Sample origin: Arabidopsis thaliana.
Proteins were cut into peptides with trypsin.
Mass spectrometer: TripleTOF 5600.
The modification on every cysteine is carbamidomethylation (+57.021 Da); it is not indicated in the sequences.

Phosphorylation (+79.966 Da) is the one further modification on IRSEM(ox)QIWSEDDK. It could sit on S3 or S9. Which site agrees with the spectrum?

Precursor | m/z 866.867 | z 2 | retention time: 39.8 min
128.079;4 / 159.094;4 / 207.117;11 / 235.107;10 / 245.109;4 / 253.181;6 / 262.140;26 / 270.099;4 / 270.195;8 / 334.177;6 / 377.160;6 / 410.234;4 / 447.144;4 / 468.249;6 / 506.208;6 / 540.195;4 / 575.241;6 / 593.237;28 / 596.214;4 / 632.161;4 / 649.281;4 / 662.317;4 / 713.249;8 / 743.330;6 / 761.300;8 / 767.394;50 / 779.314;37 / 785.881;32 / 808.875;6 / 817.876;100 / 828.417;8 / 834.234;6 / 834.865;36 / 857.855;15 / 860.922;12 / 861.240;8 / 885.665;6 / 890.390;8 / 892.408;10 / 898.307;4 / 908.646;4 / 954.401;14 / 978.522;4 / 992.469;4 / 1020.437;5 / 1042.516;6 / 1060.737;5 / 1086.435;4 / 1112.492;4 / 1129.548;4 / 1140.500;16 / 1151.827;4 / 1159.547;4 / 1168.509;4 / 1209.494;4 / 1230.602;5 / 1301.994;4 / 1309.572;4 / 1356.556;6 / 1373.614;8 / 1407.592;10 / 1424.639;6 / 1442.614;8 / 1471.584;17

It sits on S3: IRS(ph)EM(ox)QIWSEDDK. For y5 at 593.237, y6 at 779.314 and b8 at 1140.500, S3 gives a match and placement on S9 gives none.

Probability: 0.99
Fragment ions: {"W immonium": 159.09, "y2-17": 245.11, "y2": 262.14, "b2": 270.20, "y3": 377.16, "b4-98": 468.25, "y4": 506.21, "y5-18": 575.24, "y5": 593.24, "y6-18": 761.30, "y6": 779.31, "prec-98^2+": 817.88, "prec-64^2+": 834.87, "prec-18^2+": 857.86, "y7": 892.41, "b7": 954.40, "y8": 1020.44, "b8-98": 1042.52, "a8": 1112.49, "b9-98": 1129.55, "b8": 1140.50, "b9-18": 1209.49, "b10": 1356.56, "b11-98": 1373.61, "b11-64": 1407.59, "b11": 1471.58}